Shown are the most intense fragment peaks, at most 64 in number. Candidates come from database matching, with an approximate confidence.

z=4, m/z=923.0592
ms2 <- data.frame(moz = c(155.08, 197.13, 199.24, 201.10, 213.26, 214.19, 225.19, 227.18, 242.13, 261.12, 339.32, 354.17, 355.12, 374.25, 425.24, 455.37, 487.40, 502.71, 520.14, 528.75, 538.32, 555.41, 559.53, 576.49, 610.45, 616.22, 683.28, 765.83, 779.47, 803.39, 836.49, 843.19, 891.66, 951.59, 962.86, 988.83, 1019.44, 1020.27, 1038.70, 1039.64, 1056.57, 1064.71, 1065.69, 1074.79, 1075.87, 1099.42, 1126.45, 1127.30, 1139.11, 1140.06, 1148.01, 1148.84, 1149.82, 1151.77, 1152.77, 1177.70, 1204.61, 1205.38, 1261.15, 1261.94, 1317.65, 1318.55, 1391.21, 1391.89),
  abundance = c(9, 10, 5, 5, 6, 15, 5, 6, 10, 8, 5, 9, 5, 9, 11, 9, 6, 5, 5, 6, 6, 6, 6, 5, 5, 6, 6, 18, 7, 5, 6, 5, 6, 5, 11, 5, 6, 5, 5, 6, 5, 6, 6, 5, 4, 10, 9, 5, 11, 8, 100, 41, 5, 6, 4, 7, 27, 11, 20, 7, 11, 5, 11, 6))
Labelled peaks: 610.45 -> y5, 836.49 -> y7 +LL, 951.59 -> y8 +D, 1064.71 -> y9 +L, 1177.70 -> y10 +L, 1099.42 -> y19++, 1148.01 -> y20++ +P, 765.83 -> y20+++, 1204.61 -> y21++ +L, 1261.15 -> y22++ +I, 1317.65 -> y23++ +L, 1391.21 -> y24++ +F, 242.13 -> b2 +QI, 555.41 -> b5 +EAL, 683.28 -> b6 +Q, 455.37 -> b8++ +LL, 1056.57 -> b9 +F, 201.10 -> y2-NH3, 225.19 -> b2-NH3, 354.17 -> b3-NH3, 425.24 -> b4-NH3, 538.32 -> b5-NH3, 779.47 -> b7-NH3, 1151.77 -> b10-H2O, 214.19 -> a2, 1139.11 -> y20-H2O++ or y20-NH3++, 1152.77 -> b10-H2O isotope
Sequence: QIEALQLLFLILPPANRNLLKLLLDLLYQTAK [highly likely, 90%]
Mods: none
Formula: C175H294N42O44
Calculated monoisotopic mass: 3688.2059 Da
Intensity explained: 56%
Bond coverage: 14 of 31
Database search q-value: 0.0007
Neutral mass: 3688.208 Da
Residues the ladder does not order: Q1-I2, E3-L5, P14-L22, Y28-K32

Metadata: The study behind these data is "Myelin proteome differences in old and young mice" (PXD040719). Organism: Mus musculus. The sample: strain: C57BL/6J; material: sciatic nerve myelin fraction (pooled nerves); extract: myelin isolated by sucrose gradient ultracentrifugation. The protease here was trypsin. Data were collected with HCD fragmentation on Orbitrap Fusion Lumos. MS2 resolution: low (0.5 m/z tolerance).